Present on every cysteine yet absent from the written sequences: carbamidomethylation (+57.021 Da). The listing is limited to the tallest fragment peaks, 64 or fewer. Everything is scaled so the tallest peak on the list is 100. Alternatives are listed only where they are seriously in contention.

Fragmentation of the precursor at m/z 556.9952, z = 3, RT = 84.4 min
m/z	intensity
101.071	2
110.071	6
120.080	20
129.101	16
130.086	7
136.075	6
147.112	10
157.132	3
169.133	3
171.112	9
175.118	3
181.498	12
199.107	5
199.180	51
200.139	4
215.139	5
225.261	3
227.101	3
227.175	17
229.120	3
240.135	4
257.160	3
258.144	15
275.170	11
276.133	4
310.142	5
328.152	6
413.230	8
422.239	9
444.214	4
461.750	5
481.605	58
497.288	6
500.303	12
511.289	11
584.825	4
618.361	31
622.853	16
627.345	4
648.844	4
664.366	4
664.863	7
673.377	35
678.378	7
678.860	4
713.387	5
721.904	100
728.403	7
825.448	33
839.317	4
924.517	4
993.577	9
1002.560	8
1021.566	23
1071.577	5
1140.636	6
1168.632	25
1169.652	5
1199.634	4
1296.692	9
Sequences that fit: {"LLPTEILRDPVFQK": "near certain"}
Modifications: none
Chemical formula: C78H129N19O21
Error: +1.6 ppm
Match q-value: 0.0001
Measured neutral mass: 1667.964 Da
Marked peaks:
mz,ion
147.11,y(1)
275.17,y(2)
422.24,y(3)
618.36,y(5)
622.85,y(10)++
673.38,y(11)++
721.90,y(12)++
481.61,y(12)+++
227.18,b(2)
129.10,y(1)-H2O
130.09,y(1)-NH3
257.16,y(2)-H2O
258.14,y(2)-NH3
664.37,y(11)-H2O++
664.86,y(11)-NH3++
713.39,y(12)-NH3++
199.18,a(2)
171.11,int. PT-CO
199.11,int. PT
276.13,int. FQ
310.14,int. PTE-H2O
328.15,int. PTE
101.07,Q immonium
120.08,F immonium

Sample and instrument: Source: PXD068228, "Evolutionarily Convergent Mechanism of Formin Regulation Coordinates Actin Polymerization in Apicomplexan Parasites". Sample origin: Toxoplasma gondii ME49. Experimental condition: strain: ME49; extract: in-gel tryptic digest. Protease for the digest: trypsin. Acquired on Orbitrap Eclipse.